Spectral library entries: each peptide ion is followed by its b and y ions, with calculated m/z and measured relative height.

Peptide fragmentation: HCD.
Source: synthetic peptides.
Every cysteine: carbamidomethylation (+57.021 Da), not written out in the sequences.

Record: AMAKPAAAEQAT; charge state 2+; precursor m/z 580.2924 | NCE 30
120.066	51	y1
191.103	48	y2
203.085	65	b2
274.122	12	b3
319.161	6	y3
356.694	18	b8++
421.215	74	b9++
485.245	29	b10++
520.763	20	b11++
570.307	13	b6
641.344	60	b7
712.381	85	b8
841.424	100	b9
957.500	14	y10
969.482	45	b10

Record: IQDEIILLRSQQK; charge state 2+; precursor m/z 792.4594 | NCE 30
147.113	15	y1
242.150	46	b2
275.171	9	y2
357.177	25	b3
403.230	3	y3
486.219	53	b4
490.262	12	y4
549.853	6	y9++
599.304	33	b5
614.375	20	y10++
646.363	33	y5
671.888	21	y11++
712.388	17	b6
735.917	38	y12++
759.447	44	y6
825.472	10	b7
872.531	72	y7
985.615	100	y8
1094.657	9	b9
1098.699	39	y9
1227.742	16	y10
1309.747	14	b11
1342.769	81	y11
1437.806	7	b12

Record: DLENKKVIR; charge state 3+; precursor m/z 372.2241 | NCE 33
175.119	57	y1
229.118	7	b2
288.203	52	y2
322.234	16	y5++
379.256	24	y6++
387.271	100	y3
443.777	31	y7++
515.366	97	y4
643.461	28	y5
757.504	9	y6
886.547	2	y7